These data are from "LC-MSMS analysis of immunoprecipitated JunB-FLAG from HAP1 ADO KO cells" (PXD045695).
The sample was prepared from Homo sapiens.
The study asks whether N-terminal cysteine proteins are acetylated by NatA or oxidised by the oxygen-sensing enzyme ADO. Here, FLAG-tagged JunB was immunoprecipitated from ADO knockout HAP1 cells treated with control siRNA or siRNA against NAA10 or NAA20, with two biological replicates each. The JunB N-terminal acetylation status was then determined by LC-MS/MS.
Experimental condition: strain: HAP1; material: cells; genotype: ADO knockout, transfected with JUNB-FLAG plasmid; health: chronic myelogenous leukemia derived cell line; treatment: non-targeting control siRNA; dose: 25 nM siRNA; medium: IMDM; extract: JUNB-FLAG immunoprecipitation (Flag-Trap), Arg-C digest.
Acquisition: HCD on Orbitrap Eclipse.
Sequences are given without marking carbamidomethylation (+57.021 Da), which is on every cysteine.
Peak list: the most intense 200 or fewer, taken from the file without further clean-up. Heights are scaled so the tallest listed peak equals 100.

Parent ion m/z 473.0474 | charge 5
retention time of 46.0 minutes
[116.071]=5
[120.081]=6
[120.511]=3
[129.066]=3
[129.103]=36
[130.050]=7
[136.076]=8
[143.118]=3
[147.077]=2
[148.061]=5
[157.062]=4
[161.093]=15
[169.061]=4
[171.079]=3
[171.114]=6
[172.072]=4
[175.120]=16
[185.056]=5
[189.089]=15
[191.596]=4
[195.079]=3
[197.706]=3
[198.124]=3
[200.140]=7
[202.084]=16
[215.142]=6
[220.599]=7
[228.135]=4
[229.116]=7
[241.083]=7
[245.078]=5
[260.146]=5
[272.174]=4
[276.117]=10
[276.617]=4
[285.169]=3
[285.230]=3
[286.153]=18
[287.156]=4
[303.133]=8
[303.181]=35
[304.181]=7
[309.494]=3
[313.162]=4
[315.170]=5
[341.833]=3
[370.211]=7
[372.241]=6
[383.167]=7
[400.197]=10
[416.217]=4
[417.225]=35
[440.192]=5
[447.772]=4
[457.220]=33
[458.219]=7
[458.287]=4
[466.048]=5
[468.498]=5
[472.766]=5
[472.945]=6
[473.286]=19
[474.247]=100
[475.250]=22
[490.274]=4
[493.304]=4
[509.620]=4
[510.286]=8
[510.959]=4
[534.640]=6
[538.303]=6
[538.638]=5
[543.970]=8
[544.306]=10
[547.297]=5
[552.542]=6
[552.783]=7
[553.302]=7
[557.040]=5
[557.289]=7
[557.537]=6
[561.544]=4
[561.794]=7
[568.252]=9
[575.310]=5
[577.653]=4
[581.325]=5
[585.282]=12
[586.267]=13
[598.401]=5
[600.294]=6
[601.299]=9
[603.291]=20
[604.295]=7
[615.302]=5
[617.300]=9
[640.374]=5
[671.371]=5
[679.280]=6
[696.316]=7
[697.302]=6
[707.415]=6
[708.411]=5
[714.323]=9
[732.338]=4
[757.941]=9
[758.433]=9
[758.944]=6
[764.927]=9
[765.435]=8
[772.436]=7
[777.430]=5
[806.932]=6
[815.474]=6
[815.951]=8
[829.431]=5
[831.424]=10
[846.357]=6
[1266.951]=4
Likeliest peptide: TSNIKLDKIMKELDEEGNQR
Certainty: 98%
Close rivals: none
Modifications: none
Formula: C98H169N29O36S
Theoretical neutral mass: 2360.2006 Da
Precursor mass error: +0.0 ppm
Cleavages seen: 11 of 19
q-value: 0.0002
Measured neutral mass: 2360.201 Da
Order not fixed by the main ion series: T1-S2, L6-D7, K8-L13, E16-G17
Peak identities: [(175.12, "y1"), (303.18, "y2"), (417.23, "y3"), (603.29, "y5"), (732.34, "y6"), (189.09, "b2"), (303.13, "b3"), (416.22, "b4"), (544.31, "b5"), (772.44, "b7"), (757.94, "b13++"), (543.97, "b14+++"), (285.17, "y2-H2O"), (286.15, "y2-NH3"), (400.20, "y3-NH3"), (457.22, "y4-NH3"), (229.12, "y4-NH3++"), (585.28, "y5-H2O"), (586.27, "y5-NH3"), (714.32, "y6-H2O"), (600.29, "y10-H2O++"), (171.08, "b2-H2O"), (640.37, "b6-NH3"), (806.93, "b14-NH3++"), (161.09, "a2"), (315.17, "int SNI"), (287.16, "y2-NH3 iso1"), (304.18, "y2 iso1"), (458.22, "y4-NH3 iso1"), (604.30, "y5 iso1")]